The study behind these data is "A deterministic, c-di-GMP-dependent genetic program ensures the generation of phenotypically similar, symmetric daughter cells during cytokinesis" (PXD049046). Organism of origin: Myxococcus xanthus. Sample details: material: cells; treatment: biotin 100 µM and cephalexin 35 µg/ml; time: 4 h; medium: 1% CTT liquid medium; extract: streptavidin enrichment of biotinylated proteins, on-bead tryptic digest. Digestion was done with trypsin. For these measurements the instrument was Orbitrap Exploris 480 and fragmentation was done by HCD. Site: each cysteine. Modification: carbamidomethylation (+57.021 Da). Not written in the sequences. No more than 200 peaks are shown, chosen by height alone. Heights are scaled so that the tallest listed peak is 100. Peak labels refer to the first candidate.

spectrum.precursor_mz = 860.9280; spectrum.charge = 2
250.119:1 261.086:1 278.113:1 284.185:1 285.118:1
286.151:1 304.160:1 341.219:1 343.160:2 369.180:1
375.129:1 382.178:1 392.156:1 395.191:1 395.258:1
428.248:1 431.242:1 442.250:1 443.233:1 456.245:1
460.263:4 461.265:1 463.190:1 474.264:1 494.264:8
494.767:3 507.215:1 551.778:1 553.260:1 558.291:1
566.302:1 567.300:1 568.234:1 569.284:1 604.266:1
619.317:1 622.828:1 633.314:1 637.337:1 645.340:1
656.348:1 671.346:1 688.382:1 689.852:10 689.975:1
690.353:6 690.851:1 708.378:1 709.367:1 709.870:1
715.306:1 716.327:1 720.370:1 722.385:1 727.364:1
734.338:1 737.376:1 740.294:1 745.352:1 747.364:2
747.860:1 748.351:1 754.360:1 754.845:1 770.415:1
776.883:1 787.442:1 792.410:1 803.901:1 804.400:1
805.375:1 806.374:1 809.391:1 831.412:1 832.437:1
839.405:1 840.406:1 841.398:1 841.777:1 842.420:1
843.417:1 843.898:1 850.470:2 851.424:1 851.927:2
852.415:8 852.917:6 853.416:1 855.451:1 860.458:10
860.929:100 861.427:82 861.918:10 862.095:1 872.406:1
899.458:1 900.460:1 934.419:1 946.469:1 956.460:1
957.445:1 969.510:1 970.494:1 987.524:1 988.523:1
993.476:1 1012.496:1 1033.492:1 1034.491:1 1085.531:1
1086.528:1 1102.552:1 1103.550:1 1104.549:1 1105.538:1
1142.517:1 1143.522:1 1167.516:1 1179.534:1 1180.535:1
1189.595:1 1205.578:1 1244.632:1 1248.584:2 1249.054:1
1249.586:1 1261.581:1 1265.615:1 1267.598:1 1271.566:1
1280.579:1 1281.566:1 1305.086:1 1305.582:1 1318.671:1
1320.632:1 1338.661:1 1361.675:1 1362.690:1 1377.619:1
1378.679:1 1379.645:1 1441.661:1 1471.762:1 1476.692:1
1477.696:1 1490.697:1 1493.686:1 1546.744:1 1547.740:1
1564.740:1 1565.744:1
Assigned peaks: 286.151 y2-H2O, 304.160 y2, 343.160 b3, 428.248 a4, 442.250 y3-H2O, 443.233 y3-NH3, 456.245 b4, 460.263 y3, 461.265 y3 13C, 494.264 y8++, 494.767 y8++ 13C, 551.778 y9++, 619.317 b5, 633.314 y10++, 671.346 y5-NH3, 688.382 y5, 689.852 y11++, 690.353 y11++ 13C, 690.851 y11++ 13C2, 716.327 b6-H2O, 734.338 b6, 747.364 y12++, 747.860 y12++ 13C, 770.415 y6-NH3, 787.442 y6, 803.901 y13++, 805.375 b7, 851.927 precursor-H2O++, 852.415 precursor-NH3++, 852.917 precursor-NH3++ 13C, 853.416 precursor-NH3++ 13C2, 860.929 precursor++, 861.427 precursor++ 13C, 899.458 y7-NH3, 900.460 y7-NH3 13C, 934.419 b8, 969.510 y8-H2O, 970.494 y8-NH3, 987.524 y8, 988.523 y8 13C, 1033.492 b9, 1034.491 b9 13C, 1085.531 y9-NH3, 1086.528 y9-NH3 13C, 1102.552 y9, 1103.550 y9 13C, 1248.584 y10-NH3, 1249.586 y10-NH3 13C, 1261.581 b11, 1265.615 y10, 1361.675 y11-NH3, 1362.690 y11-NH3 13C, 1378.679 y11, 1476.692 y12-NH3, 1477.696 y12-NH3 13C, 1546.744 b13, 1547.740 b13 13C
ID: NLDLYDAEVIDRER
Probability correct: 99%
Chemical formula: C73H117N21O27
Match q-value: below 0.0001
Protein's organism: Myxococcus xanthus
Precursor neutral mass: 1719.841 Da